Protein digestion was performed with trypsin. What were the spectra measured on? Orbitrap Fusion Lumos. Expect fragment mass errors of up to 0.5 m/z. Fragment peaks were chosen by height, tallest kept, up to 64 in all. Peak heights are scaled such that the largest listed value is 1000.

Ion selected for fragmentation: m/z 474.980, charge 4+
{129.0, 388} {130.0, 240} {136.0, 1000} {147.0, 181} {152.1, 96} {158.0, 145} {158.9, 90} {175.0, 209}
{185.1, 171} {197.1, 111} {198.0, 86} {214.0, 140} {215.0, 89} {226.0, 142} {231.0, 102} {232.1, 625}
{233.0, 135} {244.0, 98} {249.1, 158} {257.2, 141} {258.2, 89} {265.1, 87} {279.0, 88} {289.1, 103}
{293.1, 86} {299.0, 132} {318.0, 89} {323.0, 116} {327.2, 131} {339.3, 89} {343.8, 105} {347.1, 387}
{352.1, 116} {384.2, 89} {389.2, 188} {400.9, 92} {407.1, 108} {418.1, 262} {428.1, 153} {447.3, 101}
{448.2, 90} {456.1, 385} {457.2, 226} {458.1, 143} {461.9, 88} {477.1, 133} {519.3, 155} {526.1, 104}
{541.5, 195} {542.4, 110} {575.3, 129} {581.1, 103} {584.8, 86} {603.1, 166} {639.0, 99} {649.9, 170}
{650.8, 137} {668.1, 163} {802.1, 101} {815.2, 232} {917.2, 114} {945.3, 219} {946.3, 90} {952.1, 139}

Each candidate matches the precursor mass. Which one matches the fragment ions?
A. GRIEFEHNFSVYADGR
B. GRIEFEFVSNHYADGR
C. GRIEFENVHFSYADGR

Select C (GRIEFENVHFSYADGR). Matched b and y ions by option: 13 for A, 11 for B and 19 for C.

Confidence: 99%
Assigned peaks: 136.0 = immonium Y; 158.0 = y1-17; 175.0 = y1; 214.0 = b2; 232.1 = y2; 347.1 = y3; 418.1 = y4; 428.1 = a4; 456.1 = b4; 477.1 = y8^2+; 526.1 = y9^2+; 581.1 = y5; 603.1 = b5; 649.9 = b11-18^2+; 668.1 = y6; 815.2 = y7; 945.3 = b8; 946.3 = b8 iso1